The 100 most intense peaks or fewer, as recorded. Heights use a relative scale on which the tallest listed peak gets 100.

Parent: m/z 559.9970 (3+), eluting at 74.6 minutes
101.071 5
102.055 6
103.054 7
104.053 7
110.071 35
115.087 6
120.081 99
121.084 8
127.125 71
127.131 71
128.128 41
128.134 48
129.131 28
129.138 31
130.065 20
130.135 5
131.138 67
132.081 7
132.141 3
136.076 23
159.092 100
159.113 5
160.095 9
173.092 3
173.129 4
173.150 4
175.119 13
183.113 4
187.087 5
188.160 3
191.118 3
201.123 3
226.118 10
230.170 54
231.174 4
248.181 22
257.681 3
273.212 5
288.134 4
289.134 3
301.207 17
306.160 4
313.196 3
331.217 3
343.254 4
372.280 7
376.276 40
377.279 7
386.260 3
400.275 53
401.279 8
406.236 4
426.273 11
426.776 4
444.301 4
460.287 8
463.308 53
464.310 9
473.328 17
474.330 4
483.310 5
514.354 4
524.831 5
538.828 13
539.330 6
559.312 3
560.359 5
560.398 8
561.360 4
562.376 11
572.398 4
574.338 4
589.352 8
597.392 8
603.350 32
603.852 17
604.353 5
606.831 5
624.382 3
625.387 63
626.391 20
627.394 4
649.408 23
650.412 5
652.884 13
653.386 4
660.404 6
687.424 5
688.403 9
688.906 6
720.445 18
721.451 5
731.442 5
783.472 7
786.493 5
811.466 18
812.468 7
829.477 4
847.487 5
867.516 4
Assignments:
- 376.276: y1 +K[TMT6plex]
- 463.308: y2 +S
- 562.376: y3 +V
- 649.408: y4 +S
- 720.445: y5 +A
- 867.516: y6 +F
- 301.207: b1 +[TMT6plex]-A
- 400.275: b2 +V
- 625.387: b4 +PQ
- 811.466: b5 +W
- 273.212: a1
- 372.280: a2
- 597.392: a4
- 783.472: a5
- 226.118: int(PQ)
- 101.071: imm Q
- 120.081: imm F
- 159.092: imm W
- 230.170: tag ion
- 127.125: reporter ion
- 127.131: reporter ion
- 128.128: reporter ion
- 128.134: reporter ion
- 129.131: reporter ion
- 129.138: reporter ion
- 130.135: reporter ion
- 131.138: reporter ion
- 121.084: imm F isotope
- 132.141: reporter ion isotope
- 160.095: imm W isotope
- 231.174: tag ion isotope
- 377.279: y1 isotope
- 401.279: b2 isotope
- 464.310: y2 isotope
- 626.391: b4 isotope
- 627.394: b4 2nd isotope
- 650.412: y4 isotope
- 721.451: y5 isotope
- 812.468: b5 isotope
Peptide call: [TMT6plex]-AVPQWFASVSK[TMT6plex]
Est. probability: 99%
Modifications: a TMT 6/10/11-plex tag on the N-terminus and a TMT 6/10/11-plex tag on K11
Molecular formula: C74[13C]8H126N16[15N]2O19
Calculated monoisotopic mass: 1676.9656 Da
Intensity explained: 70%
Neutral mass: 1676.969 Da

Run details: The peptides come from proteins digested with trypsin. Fragment spectra were generated by HCD and measured on Q Exactive.